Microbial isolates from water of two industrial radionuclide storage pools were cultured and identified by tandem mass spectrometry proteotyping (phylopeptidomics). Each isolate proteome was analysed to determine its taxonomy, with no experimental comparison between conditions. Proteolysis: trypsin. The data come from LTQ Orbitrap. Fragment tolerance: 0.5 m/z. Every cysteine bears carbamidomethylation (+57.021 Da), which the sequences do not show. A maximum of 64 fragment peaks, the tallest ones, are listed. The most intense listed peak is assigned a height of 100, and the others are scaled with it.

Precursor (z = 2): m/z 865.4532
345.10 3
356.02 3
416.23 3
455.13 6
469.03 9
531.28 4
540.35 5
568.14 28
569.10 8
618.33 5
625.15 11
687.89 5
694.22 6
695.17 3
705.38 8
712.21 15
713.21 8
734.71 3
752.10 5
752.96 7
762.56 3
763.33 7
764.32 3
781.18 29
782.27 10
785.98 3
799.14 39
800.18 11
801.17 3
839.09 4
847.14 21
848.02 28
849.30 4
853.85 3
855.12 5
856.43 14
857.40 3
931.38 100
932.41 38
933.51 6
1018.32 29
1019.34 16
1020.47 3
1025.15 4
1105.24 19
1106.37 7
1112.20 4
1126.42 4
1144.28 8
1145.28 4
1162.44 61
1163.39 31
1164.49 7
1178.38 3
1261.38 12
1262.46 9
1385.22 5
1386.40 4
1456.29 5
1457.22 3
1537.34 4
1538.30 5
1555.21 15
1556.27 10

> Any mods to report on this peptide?
No.

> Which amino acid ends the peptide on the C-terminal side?
Arginine, i.e. R.

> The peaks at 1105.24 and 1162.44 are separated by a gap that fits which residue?
The interval measures 57.20 and matches glycine (G), residue mass 57.02.

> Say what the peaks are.
345.10: y3 +AVR; 416.23: y4 +A; 531.28: y5 +D; 931.38: y9; 1018.32: y10 +S; 1105.24: y11 +S; 1162.44: y12 +G; 1261.38: y13 +V; 356.02: b3 +LIE; 469.03: b4 +L; 568.14: b5 +V; 625.15: b6 +G; 712.21: b7 +S; 799.14: b8 +S; 1025.15: b10 +PE; 1112.20: b11 +S; 1144.28: y12-H2O; 694.22: b7-H2O; 781.18: b8-H2O; 856.43: p-H2O 2+; 569.10: b5 isotope; 695.17: b7-H2O isotope; 713.21: b7 isotope; 782.27: b8-H2O isotope; 800.18: b8 isotope; 932.41: y9 isotope; 1019.34: y10 isotope; 1106.37: y11 isotope; 1163.39: y12 isotope; 1262.46: y13 isotope

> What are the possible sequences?
LIELVGSSPESSDAAVR, very strong

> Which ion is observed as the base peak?
m/z 931.38 = y9; the last 9 residues (PESSDAAVR), charge 1+.

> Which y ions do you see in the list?
y3, y4, y5, y9, y10, y11, y12 and y13.

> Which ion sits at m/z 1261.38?
For m/z 1261.38, the assignment is y13: the last 13 residues (VGSSPESSDAAVR), charge 1+.